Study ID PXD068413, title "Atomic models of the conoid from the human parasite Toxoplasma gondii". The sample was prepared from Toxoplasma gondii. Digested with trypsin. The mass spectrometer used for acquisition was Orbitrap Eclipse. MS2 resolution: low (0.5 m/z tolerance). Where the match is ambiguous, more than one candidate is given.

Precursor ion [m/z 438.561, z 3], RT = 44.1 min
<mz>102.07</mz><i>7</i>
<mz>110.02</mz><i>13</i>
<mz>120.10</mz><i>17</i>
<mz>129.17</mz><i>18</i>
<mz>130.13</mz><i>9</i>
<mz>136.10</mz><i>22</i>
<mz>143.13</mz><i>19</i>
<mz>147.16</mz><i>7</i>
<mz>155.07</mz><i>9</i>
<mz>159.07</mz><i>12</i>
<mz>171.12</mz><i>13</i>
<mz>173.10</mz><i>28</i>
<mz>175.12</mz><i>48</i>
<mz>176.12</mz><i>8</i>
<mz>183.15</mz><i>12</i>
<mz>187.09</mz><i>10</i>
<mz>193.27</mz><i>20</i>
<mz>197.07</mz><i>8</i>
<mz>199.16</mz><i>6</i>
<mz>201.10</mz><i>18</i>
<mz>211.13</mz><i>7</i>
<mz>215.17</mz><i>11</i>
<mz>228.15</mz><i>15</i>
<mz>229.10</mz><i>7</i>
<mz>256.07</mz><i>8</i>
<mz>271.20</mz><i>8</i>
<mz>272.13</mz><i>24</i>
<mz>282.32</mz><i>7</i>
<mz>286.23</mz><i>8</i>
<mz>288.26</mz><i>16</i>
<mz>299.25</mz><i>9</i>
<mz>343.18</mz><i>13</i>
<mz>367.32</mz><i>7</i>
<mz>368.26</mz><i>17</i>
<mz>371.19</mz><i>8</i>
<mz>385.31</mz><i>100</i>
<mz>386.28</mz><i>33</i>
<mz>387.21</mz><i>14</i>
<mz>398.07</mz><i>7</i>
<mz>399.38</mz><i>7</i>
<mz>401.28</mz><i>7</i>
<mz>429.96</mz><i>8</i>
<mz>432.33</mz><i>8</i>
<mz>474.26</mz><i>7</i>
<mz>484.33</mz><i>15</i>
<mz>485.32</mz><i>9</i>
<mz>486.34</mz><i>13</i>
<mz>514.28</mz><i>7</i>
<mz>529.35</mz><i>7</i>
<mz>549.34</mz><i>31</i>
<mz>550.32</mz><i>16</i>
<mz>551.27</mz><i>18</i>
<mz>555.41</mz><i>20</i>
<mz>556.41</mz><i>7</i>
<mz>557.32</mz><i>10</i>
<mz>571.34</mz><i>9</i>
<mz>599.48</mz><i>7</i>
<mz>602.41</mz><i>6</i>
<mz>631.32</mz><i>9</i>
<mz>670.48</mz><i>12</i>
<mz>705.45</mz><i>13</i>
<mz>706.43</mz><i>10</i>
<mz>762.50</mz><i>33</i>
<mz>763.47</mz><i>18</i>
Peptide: AEAVDASDAVPLR
Probability correct: 0.99
Modifications: none; Bond coverage: 10 of 12; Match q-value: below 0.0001; Source protein: B-box zinc finger domain-containing protein (TGME49_299190, A0A125YX97); Protein positions: 273-285; Organism: Toxoplasma gondii; Precursor neutral mass: 1312.661 Da; Residues whose order the peaks leave open: A1-E2, A6-S7
Explained peaks:
y3: 385.31
y1: 175.12
y3 13C: 386.28
a2: 173.10
b3: 272.13
y3(2+): 193.27
y5: 555.41
b2: 201.10
y3-17: 368.26
y2: 288.26
y4: 484.33
a4: 343.18
b5: 486.34
y6: 670.48
b6 or y11(2+): 557.32
b4: 371.19
y2-17: 271.20
y3-18: 367.32
y5 13C: 556.41